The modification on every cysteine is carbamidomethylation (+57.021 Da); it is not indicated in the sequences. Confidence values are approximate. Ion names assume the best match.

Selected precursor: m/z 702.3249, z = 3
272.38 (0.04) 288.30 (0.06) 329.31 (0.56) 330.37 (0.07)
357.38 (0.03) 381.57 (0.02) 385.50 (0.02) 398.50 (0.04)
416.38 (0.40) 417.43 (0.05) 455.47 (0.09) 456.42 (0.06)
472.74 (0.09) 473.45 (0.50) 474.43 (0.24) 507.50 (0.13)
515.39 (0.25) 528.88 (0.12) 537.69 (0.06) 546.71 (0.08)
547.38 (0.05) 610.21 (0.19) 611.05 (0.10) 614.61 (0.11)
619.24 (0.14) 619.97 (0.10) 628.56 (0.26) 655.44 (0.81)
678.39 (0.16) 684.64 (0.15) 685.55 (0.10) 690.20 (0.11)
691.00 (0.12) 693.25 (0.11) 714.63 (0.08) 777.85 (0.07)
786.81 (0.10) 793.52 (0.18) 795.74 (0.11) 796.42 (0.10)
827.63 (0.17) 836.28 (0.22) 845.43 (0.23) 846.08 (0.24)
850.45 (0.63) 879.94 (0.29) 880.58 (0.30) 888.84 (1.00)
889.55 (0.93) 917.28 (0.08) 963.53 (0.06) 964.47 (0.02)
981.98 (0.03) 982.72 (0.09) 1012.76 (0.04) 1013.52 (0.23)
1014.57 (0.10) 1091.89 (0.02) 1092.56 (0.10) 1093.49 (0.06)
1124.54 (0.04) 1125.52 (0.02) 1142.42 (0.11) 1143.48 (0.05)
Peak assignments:
y2 272.38
b2 288.30
y3 329.31
y4 416.38
y4 isotope 417.43
b9-H2O 2+ 473.45
y9 2+ 507.50
y5 515.39
b10 2+ 546.71
b11 2+ 628.56
y6 678.39
b13 2+ 714.63
y7 793.52
b15 2+ 845.43
y8 850.45
b16-H2O 2+ 879.94
b16 2+ 888.84
b9 963.53
b9 isotope 964.47
y9 1013.52
y9 isotope 1014.57
b10 1092.56
b10 isotope 1093.49
y10-H2O 1124.54
y10-H2O isotope 1125.52
Proposed peptide: MRDSISTTAEYGDYVSGPR
Match confidence: 0.99
PTMs: none
Elemental formula: C88H137N25O33S
Calculated mass: 2103.9531 Da
Error: -0.1 ppm
Matched intensity: 50%
Bonds covered: 10 of 18
Protein: Ketol-acid reductoisomerase (NADP(+)) (ilvC, B1XL20)
Protein positions: 247-265
Observed mass: 2103.953 Da

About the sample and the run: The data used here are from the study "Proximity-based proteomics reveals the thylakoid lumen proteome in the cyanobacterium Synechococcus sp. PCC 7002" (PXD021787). Species in the dataset: Synechococcus sp. and Picosynechococcus sp. PCC 7002. In vivo biotin-phenol/H2O2 labelling, bead-beating lysis in RIPA buffer, streptavidin bead enrichment, on-bead trypsin digestion, STAGE-tip desalting; nanoLC on BEH C18 with a 160 min gradient, Q Exactive HF-X top-12 DDA; MaxQuant LFQ. Conditions of this sample: strain: PCC 7002; material: cells; medium: A+ medium, 37 °C, continuous light; treatment: biotin-phenol 2.5 mM 30 min then H2O2 10 mM 1 min (APEX2 labelling); extract: streptavidin enrichment of biotinylated proteins, on-bead trypsin digest. Digested with trypsin. Instrument: Q Exactive HF-X. Fragments were measured at unit resolution, so match them within 0.5 m/z.